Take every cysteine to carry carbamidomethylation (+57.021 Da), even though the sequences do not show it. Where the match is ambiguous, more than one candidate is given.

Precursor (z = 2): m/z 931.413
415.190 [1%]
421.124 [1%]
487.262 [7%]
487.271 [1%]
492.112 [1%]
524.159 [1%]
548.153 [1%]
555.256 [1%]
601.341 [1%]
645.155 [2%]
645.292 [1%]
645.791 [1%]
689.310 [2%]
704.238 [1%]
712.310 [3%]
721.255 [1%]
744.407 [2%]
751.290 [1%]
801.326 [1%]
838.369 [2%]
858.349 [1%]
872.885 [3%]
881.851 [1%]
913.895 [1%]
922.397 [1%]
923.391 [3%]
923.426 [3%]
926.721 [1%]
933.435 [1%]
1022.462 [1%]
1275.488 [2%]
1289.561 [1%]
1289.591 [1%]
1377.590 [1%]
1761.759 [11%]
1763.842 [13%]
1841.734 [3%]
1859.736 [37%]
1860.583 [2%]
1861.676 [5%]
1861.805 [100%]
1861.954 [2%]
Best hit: ADVEASPGNPPDRQNS(ph)K 0.90
Elemental formula: C72H117N24O32P
Intensity explained: 48%
Cleavages seen: 5 of 16
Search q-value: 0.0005
Source protein: Transmembrane protein 51 (TMEM51, Q9NW97)
Residues: 177-193
Species: Homo sapiens
Neutral mass: 1860.811 Da
Residues whose order the peaks leave open: A1-D2, V3-E4, A5-S6, P7-D12, R13-S16
Annotated peaks: {"712.310": "y5", "1289.561": "y11", "645.292": "y11++", "838.369": "y15++", "415.190": "b4", "858.349": "b16++", "922.397": "parent-H2O++", "1861.805": "parent", "645.791": "y11++ isotope"}

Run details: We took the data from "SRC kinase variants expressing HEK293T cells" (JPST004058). The sample was obtained from Homo sapiens. The digesting enzyme was trypsin.